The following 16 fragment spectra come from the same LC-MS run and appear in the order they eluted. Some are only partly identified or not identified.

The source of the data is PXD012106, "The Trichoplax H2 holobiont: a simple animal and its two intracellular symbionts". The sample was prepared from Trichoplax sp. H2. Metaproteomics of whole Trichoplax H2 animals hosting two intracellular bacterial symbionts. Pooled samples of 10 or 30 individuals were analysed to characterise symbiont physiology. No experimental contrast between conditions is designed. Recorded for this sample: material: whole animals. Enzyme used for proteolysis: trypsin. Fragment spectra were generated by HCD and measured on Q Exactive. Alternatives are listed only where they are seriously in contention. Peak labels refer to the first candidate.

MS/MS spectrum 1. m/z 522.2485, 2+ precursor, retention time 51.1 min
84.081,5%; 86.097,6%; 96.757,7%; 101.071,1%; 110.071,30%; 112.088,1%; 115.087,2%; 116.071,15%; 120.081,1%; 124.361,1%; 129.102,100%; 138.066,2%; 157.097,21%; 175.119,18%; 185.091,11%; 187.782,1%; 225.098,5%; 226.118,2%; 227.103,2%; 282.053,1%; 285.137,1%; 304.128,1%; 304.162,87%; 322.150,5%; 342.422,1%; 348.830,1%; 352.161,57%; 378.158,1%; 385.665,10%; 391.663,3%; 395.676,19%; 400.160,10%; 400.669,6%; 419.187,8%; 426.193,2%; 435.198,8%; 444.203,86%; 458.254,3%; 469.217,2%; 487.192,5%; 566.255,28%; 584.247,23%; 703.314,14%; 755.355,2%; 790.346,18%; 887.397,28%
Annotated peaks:
* 175.12 = y1 +R
* 304.16 = y2 +E
* 419.19 = y3 +D
* 566.26 = y4 +F
* 703.31 = y5 +H
* 352.16 = y5++
* 790.35 = y6 +S
* 395.68 = y6++
* 887.40 = y7 +P
* 444.20 = y7++
* 157.10 = b2 +GV
* 129.10 = a2
* 185.09 = int(PS)
* 225.10 = int(SH)
* 322.15 = int(PSH)
* 400.16 = int(HFD)
* 469.22 = int(PSHF)
* 487.19 = int(SHFD)
* 584.25 = int(PSHFD)
* 110.07 = immonium H
* 112.09 = immonium R-NH3
* 120.08 = immonium F
Possible sequences:
1. GVPSHFDER, probability 0.99
Formula: C45H66N14O15
Bonds covered: 7 of 8

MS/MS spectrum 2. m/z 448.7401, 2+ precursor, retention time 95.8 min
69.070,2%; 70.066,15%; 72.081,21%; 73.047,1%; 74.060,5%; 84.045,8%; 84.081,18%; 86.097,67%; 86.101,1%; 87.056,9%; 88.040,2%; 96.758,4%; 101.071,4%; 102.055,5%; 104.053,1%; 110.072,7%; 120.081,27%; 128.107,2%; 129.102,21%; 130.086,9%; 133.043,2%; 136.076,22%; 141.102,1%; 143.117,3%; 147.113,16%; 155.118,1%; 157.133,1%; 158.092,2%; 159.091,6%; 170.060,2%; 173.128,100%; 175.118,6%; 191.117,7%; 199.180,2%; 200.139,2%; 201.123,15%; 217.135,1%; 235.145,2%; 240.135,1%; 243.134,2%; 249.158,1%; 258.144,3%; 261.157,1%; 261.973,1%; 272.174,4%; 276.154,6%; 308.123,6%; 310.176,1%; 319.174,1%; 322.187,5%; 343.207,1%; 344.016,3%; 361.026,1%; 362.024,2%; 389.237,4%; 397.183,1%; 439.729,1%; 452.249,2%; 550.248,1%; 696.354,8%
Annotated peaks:
* 147.11 = y1 +K
* 276.15 = y2 +E
* 389.24 = y3 +L
* 696.35 = y6 +SGY
* 201.12 = b2 +SL
* 129.10 = y1-H2O
* 130.09 = y1-NH3
* 258.14 = y2-H2O
* 173.13 = a2
* 439.73 = parent-H2O++
* 243.13 = int(LE)
* 308.12 = int(SGY)
* 84.05 = immonium E-H2O
* 84.08 = immonium K-NH3
* 86.10 = immonium L/I
* 102.06 = immonium E
* 136.08 = immonium Y
Possible sequences:
1. SLSGYLEK, probability 0.90
Formula: C40H65N9O14
Bonds covered: 4 of 7

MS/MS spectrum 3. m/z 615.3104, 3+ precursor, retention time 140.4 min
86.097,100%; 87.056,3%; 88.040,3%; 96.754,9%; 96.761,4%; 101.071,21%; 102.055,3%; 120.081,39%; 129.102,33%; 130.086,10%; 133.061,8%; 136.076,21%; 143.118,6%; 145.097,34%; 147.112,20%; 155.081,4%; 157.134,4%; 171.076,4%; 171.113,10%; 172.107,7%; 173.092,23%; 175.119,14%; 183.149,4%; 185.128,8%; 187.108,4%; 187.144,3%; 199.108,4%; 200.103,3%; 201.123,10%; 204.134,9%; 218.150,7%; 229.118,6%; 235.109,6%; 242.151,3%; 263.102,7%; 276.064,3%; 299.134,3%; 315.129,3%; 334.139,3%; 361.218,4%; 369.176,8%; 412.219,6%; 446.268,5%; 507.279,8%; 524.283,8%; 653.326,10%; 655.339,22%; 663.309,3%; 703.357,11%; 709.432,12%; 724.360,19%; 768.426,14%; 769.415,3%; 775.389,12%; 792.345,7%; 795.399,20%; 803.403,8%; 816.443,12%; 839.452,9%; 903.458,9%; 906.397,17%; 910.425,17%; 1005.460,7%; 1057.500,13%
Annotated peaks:
* 147.11 = y1 +K
* 663.31 = y5
* 792.35 = y6 +E
* 906.40 = y7 +N
* 1005.46 = y8 +V
* 229.12 = b2 +DL
* 655.34 = b6
* 768.43 = b7 +I
* 839.45 = b8 +A
* 129.10 = y1-H2O
* 130.09 = y1-NH3
* 88.04 = a1
* 201.12 = a2
* 299.13 = int(PSN)
* 412.22 = int(PSNI)
* 86.10 = immonium L/I
* 87.06 = immonium N
* 102.06 = immonium E
Possible sequences:
1. DLKPSNIAVNENC[+57.0215]ELK, probability 0.99
Formula: C77H130N22O28S
Bonds covered: 8 of 15
Probably co-isolated: TAFDAAEYSVR/2 at m/z 615.29, with b2 173.09, y1 175.12, y3 361.22, y4 524.28, y5 653.33, y6 724.36, y7 795.40, y8 910.43

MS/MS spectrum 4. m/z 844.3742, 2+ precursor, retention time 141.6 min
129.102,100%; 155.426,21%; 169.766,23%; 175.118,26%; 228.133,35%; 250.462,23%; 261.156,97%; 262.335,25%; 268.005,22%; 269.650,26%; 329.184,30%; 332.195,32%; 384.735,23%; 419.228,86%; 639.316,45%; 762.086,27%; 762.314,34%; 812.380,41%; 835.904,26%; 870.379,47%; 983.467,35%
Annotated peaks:
* 261.16 = y3 +GGK
* 332.20 = y4 +A
* 419.23 = y5 +S
* 639.32 = y7 +GY
* 870.38 = y9 +C[+57.0215]A
* 983.47 = y10 +L
* 228.13 = b3 +GGI
* 329.18 = b4 +T
* 129.10 = y1-H2O
* 812.38 = parent-CH4SO++
Possible sequences:
1. GGITDNM[+15.9949]LC[+57.0215]AGYSAGGK, probability 0.99
Formula: C68H110N20O26S2
Bonds covered: 8 of 16

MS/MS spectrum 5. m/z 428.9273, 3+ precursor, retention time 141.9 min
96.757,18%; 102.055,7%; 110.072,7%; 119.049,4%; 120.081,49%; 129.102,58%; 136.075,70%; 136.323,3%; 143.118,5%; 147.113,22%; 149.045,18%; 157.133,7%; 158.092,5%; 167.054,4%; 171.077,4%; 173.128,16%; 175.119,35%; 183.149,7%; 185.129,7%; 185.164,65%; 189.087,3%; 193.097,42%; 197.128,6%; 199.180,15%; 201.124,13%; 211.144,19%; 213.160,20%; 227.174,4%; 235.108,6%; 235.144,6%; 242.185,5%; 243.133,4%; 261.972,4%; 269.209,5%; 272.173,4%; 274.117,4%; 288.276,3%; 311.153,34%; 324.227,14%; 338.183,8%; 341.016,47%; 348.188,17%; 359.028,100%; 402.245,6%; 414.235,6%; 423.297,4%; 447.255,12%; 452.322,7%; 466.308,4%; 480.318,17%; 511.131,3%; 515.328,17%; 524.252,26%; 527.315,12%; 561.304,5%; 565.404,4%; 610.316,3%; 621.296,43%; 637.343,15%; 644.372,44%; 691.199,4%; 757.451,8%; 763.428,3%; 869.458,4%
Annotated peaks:
* 175.12 = y1 +R
* 338.18 = y2 +Y
* 524.25 = y4 +GE
* 621.30 = y5 +P
* 311.15 = y5++
* 242.19 = b2 +IK
* 452.32 = b4 +PL
* 565.40 = b5 +I
* 158.09 = y1-NH3
* 324.23 = b6-NH3++
* 423.30 = int(PLIV)
* 102.06 = immonium E
* 136.08 = immonium Y
Possible sequences:
1. IKPLIVPGEYR, probability 0.99
Formula: C61H101N15O15
Bonds covered: 7 of 10

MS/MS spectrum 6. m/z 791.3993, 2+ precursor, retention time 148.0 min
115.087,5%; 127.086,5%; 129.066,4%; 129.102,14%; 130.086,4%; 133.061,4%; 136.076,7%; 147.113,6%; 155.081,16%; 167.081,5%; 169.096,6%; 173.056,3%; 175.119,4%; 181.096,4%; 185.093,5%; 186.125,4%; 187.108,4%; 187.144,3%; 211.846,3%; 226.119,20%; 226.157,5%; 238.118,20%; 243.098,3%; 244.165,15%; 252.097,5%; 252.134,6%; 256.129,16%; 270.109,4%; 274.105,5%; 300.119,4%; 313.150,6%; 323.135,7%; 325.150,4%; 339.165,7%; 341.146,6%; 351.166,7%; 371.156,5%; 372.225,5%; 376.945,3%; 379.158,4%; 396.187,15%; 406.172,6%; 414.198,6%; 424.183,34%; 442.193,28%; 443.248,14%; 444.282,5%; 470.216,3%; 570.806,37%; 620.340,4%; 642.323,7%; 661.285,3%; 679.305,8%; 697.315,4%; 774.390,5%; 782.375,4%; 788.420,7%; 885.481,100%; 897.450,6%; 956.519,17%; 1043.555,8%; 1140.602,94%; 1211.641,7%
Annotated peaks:
* 147.11 = y1 +K
* 244.17 = y2 +P
* 372.23 = y4 +GA
* 620.34 = y6 +TF
* 885.48 = y9 +PPA
* 443.25 = y9++
* 956.52 = y10 +A
* 1043.56 = y11 +S
* 1140.60 = y12 +P
* 570.81 = y12++
* 1211.64 = y13 +A
* 274.11 = b3 +TDG
* 371.16 = b4 +P
* 442.19 = b5 +A
* 697.32 = b8 +PSA
* 129.10 = y1-H2O
* 130.09 = y1-NH3
* 226.16 = y2-H2O
* 424.18 = b5-H2O
* 679.31 = b8-H2O
* 414.20 = a5
* 127.09 = int(GP-CO)
* 129.07 = int(GA)
* 155.08 = int(GP)
* 167.08 = int(PS-H2O)
* 169.10 = int(PA)
* 173.06 = int(DG)
* 185.09 = int(PS)
* 226.12 = int(GPA)
* 238.12 = int(APS-H2O)
* 256.13 = int(APS)
* 270.11 = int(DGP)
* 341.15 = int(DGPA)
Possible sequences:
1. TDGPAPSAPPATFGAPK, probability 0.99
Formula: C71H108N18O23
Bonds covered: 10 of 16

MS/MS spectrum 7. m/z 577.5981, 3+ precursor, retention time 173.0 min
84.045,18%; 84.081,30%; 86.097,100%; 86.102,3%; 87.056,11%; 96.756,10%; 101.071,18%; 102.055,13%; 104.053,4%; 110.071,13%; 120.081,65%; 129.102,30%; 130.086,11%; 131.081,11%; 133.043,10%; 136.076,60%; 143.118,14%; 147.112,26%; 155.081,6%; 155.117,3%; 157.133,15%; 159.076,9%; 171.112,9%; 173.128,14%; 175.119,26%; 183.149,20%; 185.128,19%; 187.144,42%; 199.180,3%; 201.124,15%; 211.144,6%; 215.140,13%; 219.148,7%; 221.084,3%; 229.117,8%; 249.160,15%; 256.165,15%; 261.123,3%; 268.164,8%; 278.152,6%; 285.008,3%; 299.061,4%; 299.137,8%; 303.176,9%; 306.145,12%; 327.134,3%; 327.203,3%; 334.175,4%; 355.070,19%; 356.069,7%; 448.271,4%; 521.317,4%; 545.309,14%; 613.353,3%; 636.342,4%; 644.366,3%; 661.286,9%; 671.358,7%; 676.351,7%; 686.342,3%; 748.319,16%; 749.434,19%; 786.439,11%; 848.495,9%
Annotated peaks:
* 175.12 = y1 +R
* 303.18 = y3 +GA
* 661.29 = y7
* 748.32 = y8 +S
* 171.11 = b2 +GI
* 334.18 = b3 +Y
* 143.12 = a2
* 84.05 = immonium E-H2O
* 86.10 = immonium L/I
* 102.06 = immonium E
* 133.04 = immonium C(cam)
* 136.08 = immonium Y
Possible sequences:
1. GIYYLGC[+57.0215]GVSGGEDGAR, probability 0.90
Formula: C73H111N21O26S
Bonds covered: 6 of 16

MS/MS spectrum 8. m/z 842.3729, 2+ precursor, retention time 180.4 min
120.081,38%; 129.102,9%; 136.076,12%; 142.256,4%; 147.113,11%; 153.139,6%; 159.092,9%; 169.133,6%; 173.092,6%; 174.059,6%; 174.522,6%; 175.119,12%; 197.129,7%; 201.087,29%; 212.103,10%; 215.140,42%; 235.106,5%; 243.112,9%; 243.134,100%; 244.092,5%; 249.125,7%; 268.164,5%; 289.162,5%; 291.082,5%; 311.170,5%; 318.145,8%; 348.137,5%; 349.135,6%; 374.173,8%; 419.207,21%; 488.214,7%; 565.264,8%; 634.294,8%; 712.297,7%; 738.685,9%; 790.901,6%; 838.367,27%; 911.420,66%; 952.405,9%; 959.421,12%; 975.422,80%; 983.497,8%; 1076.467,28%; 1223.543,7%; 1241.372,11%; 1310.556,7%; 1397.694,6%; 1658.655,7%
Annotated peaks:
* 175.12 = y1 +R
* 419.21 = y3 +PM[+15.9949]
* 634.29 = y6 +GSA
* 975.42 = y9 +PED
* 488.21 = y9++
* 1076.47 = y10 +T
* 1223.54 = y11 +F
* 1310.56 = y12 +S
* 243.13 = b2 +LE
* 374.17 = b3 +M
* 911.42 = y9-CH4SO
* 712.30 = y13-H2O++
* 215.14 = a2
* 235.11 = int(SF)
* 249.13 = int(FT)
* 120.08 = immonium F
Possible sequences:
1. LEMSFTPEDGSAPM[+15.9949]R, probability 0.99
Formula: C70H110N18O26S2
Bonds covered: 8 of 14

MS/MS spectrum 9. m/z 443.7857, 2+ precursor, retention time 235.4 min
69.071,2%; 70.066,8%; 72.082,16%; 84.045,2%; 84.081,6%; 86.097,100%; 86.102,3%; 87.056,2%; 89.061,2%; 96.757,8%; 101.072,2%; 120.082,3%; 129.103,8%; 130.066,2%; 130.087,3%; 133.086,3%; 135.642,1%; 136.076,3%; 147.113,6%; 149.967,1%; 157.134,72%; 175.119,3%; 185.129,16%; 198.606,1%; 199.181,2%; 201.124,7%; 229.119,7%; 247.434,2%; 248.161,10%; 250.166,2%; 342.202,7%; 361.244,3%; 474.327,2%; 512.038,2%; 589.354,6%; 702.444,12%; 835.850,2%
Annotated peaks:
* 147.11 = y1 +K
* 248.16 = y2 +T
* 361.24 = y3 +L
* 474.33 = y4 +L
* 589.35 = y5 +D
* 702.44 = y6 +L
* 185.13 = b2 +AI
* 129.10 = y1-H2O
* 130.09 = y1-NH3
* 157.13 = a2
* 201.12 = int(LD-CO)
* 229.12 = int(LD)
* 342.20 = int(ILD)
* 84.08 = immonium K-NH3
* 86.10 = immonium L/I
Possible sequences:
1. AILDLLTK, probability 0.99
Formula: C41H75N9O12
Bonds covered: 6 of 7

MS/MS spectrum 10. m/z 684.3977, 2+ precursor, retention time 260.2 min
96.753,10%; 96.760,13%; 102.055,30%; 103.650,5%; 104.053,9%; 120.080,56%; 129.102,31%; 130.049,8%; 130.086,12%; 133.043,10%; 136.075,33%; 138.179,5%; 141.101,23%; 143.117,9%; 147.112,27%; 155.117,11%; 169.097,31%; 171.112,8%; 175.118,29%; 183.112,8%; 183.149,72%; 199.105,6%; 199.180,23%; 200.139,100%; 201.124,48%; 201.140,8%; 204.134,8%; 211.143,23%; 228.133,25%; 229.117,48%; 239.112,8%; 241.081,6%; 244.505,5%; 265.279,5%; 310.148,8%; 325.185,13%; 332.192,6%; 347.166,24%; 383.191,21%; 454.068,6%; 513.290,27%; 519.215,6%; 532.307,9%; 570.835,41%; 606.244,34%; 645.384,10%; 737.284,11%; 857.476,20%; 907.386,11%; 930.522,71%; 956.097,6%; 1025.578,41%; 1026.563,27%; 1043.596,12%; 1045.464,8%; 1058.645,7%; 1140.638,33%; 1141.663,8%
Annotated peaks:
* 147.11 = y1 +K
* 204.13 = y2 +G
* 332.19 = y3 +Q
* 532.31 = y5 +SI
* 645.38 = y6 +I
* 930.52 = y9 +GDI
* 1043.60 = y10 +I
* 570.84 = y11++ +P
* 228.13 = b2 +NL
* 325.19 = b3 +P
* 129.10 = y1-H2O
* 130.09 = y1-NH3
* 200.14 = a2
* 383.19 = int(PIGD)
Possible sequences:
1. NLPIGDIISIQGK, probability 0.99
Formula: C61H106N16O19
Bonds covered: 8 of 12

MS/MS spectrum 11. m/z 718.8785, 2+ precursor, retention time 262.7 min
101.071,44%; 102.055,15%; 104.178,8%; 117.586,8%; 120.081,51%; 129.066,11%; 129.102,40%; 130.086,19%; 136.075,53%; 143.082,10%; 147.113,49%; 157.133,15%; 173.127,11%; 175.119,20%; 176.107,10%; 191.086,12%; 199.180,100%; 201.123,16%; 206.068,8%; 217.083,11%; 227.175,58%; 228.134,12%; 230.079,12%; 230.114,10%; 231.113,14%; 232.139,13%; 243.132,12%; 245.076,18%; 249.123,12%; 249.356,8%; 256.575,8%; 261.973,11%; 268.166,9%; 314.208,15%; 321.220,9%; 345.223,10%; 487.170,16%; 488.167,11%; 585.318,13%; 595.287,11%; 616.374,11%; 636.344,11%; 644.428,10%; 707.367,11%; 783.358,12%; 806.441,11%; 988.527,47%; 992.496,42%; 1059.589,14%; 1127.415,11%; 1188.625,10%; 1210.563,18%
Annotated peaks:
* 147.11 = y1 +K
* 636.34 = y5
* 707.37 = y6 +A
* 806.44 = y7 +V
* 992.50 = y9 +AD
* 1210.56 = y11 +SM
* 227.18 = b2 +LL
* 314.21 = b3 +S
* 129.10 = y1-H2O
* 130.09 = y1-NH3
* 199.18 = a2
* 102.06 = immonium E
* 120.08 = immonium F
Possible sequences:
1. LLSMADVANVEFK, probability 0.99
Formula: C64H105N15O20S
Bonds covered: 7 of 12

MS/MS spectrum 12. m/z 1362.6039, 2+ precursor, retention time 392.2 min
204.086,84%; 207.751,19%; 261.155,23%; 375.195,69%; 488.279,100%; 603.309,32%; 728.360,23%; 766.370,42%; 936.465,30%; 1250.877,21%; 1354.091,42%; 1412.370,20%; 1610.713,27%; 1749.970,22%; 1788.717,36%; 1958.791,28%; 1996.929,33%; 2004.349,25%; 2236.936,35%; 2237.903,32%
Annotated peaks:
* 261.16 = y2 +NK
* 375.20 = y3 +N
* 488.28 = y4 +L
* 603.31 = y5 +D
* 766.37 = y6 +Y
* 936.47 = y8 +AV
* 1788.72 = b16
* 1958.79 = b18 +AV
* 2236.94 = b20 +YD
* 1354.09 = parent-NH3++
Possible sequences:
1. GTFGFVEFDDSRDAEDAVYDLNNK, probability 0.90
Formula: C119H170N30O44
Bonds covered: 6 of 23

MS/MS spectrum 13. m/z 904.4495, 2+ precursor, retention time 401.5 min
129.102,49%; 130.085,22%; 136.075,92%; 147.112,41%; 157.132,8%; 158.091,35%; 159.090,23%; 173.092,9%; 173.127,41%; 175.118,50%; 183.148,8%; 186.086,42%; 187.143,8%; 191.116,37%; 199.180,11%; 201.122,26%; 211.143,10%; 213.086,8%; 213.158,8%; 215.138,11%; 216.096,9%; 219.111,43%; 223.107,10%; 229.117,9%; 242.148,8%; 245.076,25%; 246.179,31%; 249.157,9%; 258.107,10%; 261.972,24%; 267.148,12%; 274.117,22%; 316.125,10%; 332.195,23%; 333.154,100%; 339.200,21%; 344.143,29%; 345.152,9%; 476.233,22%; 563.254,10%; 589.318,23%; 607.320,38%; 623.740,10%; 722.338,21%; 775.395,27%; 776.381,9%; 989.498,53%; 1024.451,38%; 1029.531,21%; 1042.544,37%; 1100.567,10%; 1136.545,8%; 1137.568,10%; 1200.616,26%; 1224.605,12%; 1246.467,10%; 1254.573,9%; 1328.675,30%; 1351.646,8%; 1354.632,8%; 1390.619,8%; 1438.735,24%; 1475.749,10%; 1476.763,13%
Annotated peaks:
* 147.11 = y1 +K
* 246.18 = y2 +V
* 476.23 = y4 +DD
* 589.32 = y5 +L
* 775.40 = y6 +W
* 1042.54 = y9 +GPI
* 1200.62 = y11 +GT
* 1328.68 = y13 +GA
* 1475.75 = y14 +F
* 186.09 = b2 +NA
* 333.15 = b3 +F
* 129.10 = y1-H2O
* 130.09 = y1-NH3
* 316.13 = b3-NH3
* 158.09 = a2
* 216.10 = int(GTG)
* 344.14 = int(LDD)
* 159.09 = immonium W
* 1476.76 = y14 M+1
Possible sequences:
1. NAFFGAGTGPIWLDDVK, probability 0.90
Formula: C85H122N20O24
Bonds covered: 10 of 16

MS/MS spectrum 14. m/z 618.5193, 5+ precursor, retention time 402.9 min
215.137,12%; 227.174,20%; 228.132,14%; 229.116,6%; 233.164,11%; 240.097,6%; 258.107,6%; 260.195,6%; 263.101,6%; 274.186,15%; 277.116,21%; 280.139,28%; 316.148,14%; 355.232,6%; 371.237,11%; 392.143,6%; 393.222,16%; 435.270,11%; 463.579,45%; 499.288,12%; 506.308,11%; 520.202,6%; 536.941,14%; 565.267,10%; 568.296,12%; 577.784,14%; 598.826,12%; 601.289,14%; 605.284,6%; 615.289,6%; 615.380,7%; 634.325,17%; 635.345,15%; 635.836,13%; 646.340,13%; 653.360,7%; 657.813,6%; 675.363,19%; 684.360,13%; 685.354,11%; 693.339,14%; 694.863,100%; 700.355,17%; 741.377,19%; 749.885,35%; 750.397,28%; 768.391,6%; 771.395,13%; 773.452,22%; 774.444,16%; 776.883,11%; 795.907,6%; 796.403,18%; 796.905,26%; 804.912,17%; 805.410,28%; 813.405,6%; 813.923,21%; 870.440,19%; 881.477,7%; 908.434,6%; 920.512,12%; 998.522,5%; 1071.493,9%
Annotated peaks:
* 274.19 = y2 +VR
* 615.38 = y5 +LLD
* 685.35 = y11++
* 813.92 = y13++ +RT
* 229.12 = b2 +LD
* 804.91 = y13-H2O++
* 805.41 = y13-NH3++
* 316.15 = a3
Possible sequences:
1. LDDLYKEQLNETRTTPHYQQLLDVR, probability 0.60

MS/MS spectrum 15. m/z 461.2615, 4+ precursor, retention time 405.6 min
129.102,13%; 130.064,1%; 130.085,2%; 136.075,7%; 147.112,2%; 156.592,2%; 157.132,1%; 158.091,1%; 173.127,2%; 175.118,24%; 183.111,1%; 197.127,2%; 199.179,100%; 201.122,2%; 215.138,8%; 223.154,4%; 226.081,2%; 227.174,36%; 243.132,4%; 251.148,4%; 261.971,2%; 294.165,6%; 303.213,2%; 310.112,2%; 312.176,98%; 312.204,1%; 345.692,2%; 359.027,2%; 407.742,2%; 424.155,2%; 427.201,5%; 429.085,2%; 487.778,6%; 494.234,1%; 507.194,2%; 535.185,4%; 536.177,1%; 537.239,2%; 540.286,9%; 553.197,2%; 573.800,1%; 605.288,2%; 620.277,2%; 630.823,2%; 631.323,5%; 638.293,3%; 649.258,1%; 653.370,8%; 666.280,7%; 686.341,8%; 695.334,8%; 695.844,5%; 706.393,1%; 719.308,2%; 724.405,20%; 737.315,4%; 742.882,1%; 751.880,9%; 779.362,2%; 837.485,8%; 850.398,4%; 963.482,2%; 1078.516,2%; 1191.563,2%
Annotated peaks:
* 175.12 = y1 +R
* 312.18 = y2 +H
* 156.59 = y2++
* 227.17 = b2 +LL
* 158.09 = y1-NH3
* 294.17 = y2-H2O
* 706.39 = y6-CH4SO
* 742.88 = y12-H2O++
* 199.18 = a2
* 197.13 = int(TL-H2O)
* 215.14 = int(TL)
* 243.13 = int(LE)
* 136.08 = immonium Y
Possible sequences:
1. LLLEYVVNKM[+15.9949]TLPHR, probability 0.80

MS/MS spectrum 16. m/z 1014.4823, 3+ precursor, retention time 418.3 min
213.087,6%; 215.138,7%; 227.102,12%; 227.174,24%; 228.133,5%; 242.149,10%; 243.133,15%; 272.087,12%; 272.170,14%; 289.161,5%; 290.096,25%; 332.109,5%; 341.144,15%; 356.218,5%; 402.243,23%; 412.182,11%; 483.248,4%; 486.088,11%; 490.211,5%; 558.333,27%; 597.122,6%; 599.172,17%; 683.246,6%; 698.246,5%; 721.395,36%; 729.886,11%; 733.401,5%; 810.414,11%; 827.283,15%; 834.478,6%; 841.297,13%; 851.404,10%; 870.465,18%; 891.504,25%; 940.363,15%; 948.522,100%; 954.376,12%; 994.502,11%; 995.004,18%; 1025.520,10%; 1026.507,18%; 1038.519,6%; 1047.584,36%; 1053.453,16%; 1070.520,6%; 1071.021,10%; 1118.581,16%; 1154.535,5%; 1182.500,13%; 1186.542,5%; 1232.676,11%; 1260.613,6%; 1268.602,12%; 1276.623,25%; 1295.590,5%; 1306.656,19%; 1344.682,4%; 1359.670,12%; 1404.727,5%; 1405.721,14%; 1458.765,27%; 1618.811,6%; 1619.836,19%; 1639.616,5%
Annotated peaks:
* 272.17 = y2 +PR
* 733.40 = y6
* 870.47 = y7 +H
* 1359.67 = y11
* 1619.84 = y13 +FL
* 810.41 = y13++
* 1070.52 = y17++
* 1276.62 = y21++
* 290.10 = b3 +SSD
* 490.21 = b5 +LS
* 272.09 = b3-H2O
* 1071.02 = y17++ M+1
Possible sequences:
1. SSDLSPDVTNC[+57.0215]FVFLDNFIHYANIPR, probability 0.90
Formula: C137H201N35O42S
Bonds covered: 8 of 25